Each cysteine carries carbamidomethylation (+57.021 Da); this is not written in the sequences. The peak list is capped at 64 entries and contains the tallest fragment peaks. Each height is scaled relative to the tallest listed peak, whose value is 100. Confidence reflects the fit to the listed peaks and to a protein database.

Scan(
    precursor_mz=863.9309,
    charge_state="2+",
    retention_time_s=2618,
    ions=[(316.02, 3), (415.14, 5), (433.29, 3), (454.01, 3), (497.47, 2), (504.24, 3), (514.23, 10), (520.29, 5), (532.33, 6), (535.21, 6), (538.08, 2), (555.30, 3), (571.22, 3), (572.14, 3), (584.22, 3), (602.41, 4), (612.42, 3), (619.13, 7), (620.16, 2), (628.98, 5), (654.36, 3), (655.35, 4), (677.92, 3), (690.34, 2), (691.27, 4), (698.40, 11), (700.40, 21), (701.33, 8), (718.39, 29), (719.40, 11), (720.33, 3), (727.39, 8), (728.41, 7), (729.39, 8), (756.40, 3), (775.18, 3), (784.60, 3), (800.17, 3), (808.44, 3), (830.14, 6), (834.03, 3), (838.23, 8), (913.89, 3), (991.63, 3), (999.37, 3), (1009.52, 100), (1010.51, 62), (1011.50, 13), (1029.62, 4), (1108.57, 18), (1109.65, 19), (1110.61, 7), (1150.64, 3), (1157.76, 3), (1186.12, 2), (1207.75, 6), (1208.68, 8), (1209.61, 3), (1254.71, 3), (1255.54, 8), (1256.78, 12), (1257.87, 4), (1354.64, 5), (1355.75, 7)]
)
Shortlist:
* GESVM[+15.9949]VVPTLSEEEAK[+6.0201] | strong, 90%
Mods: oxidation on M5 and a heavy SILAC label on K16; Molecular formula: C66[13C]6H121N17O29S; Intensity explained: 54%; Backbone bonds with an ion: 6 of 15; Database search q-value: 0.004; Protein's organism: Mus musculus; Measured neutral mass: 1725.847 Da; Stretches of unproven order: G1-S3, P8-L10, S11-K16
Matched peaks:
b_5	520.29
y_12²⁺	677.92
a_7	690.34
y_6	698.40
b_7-H2O	700.40
b_7	718.39
b_7+i	719.40
y_13²⁺	727.39
y_9	1009.52
y_9+i	1010.51
b_10	1029.62
y_10	1108.57
y_11	1207.75
y_12	1354.64

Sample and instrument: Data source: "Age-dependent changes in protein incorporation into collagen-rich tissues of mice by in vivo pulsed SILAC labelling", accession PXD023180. This sample is of Mus musculus origin. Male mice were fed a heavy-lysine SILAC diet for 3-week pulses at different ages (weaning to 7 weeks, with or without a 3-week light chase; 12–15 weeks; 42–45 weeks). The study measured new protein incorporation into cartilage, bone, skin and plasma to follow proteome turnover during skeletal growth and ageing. Sample details: treatment: pulsed SILAC heavy lysine diet. The proteins had been digested by trypsin. The fragmentation method was CID. Fragments were measured at unit resolution, so match them within 0.5 m/z.